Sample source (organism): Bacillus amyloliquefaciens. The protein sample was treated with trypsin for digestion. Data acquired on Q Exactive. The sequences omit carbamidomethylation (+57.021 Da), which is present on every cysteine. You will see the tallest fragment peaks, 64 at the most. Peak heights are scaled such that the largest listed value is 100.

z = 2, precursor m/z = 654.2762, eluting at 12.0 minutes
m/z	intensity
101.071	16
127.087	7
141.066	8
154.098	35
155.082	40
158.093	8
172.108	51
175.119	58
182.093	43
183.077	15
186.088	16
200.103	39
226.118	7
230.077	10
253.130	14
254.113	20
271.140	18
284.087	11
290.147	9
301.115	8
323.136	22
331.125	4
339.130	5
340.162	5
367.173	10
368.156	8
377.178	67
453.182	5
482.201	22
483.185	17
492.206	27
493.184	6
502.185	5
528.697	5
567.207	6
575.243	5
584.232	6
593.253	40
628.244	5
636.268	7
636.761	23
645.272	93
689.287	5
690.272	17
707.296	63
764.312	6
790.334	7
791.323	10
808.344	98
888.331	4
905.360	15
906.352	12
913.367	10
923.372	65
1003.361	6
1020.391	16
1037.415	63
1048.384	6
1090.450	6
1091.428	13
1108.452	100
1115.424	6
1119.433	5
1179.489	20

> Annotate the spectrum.
ion	m/z
y1 +R	175.12
y2 +D	290.15
y3 +S	377.18
y4 +D	492.21
y5 +T	593.25
y6 +N	707.30
y7 +T	808.34
y8 +D	923.37
y9 +N	1037.42
y10 +A	1108.45
y11 +A	1179.49
b2 +QA	200.10
b3 +A	271.14
y1-NH3	158.09
y5-H2O	575.24
y6-H2O	689.29
y6-NH3	690.27
y7-H2O	790.33
y7-NH3	791.32
y8-H2O	905.36
y8-NH3	906.35
y8-H2O²⁺	453.18
y9-NH3	1020.39
y10-H2O	1090.45
y10-NH3	1091.43
b2-H2O	182.09
b2-NH3	183.08
b3-H2O	253.13
b3-NH3	254.11
b4-H2O	367.17
b4-NH3	368.16
b5-H2O	482.20
b5-NH3	483.19
b6-NH3	584.23
b9-H2O	913.37
b11-H2O	1115.42
a1	101.07
a2	172.11
precursor-H2O²⁺	645.27
int(AN)	186.09
int(ND)	230.08
int(AND)	301.12
int(NDT)	331.13

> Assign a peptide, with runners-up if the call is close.
QAANDTNTDSDR (confidence 99%)

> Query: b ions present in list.
b2 and b3.

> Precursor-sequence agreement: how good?
The error is -0.5 ppm, given a calculated m/z of 654.2766.

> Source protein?
Flagellin (A0A4Y5N1H5), residues 96 to 107 (not unique: other genes encoding it, 3).